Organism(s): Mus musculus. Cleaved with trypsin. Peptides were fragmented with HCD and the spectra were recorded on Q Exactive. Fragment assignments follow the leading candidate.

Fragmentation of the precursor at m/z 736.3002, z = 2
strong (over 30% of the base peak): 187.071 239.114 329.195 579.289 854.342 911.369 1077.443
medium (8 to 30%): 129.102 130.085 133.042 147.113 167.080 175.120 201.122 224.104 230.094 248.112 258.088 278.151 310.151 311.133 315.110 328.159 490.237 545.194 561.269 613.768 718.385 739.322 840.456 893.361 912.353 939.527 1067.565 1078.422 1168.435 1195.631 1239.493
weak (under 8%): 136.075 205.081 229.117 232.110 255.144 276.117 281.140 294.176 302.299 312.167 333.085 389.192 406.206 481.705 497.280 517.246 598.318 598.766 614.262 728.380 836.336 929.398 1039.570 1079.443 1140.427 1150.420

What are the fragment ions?
y2 at 205.081 | b2 at 239.114 | b3 at 310.151 | b6 at 579.289 | b7 at 739.322 | b8 at 854.342 | b9 at 911.369 | b11 at 1168.435 | y2-H2O at 187.071 | b4-H2O at 389.192 | b5-H2O at 490.237 | b8-H2O at 836.336 | b9-H2O at 893.361 | int GPC(cam) at 315.110 | int C(cam)DG at 333.085 | immonium C(cam) at 133.042

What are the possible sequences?
HTAPTAC(cam)DGPC(cam)VEG, 99%

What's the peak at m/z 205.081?
The peak at m/z 205.081 is y2: the last 2 residues (EG), charge 1+.

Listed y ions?
y2.

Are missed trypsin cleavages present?
Missed cleavages: none.

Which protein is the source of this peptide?
Mucin-2 (Fcgbpl1, E9PVG8), residues 1552 to 1565.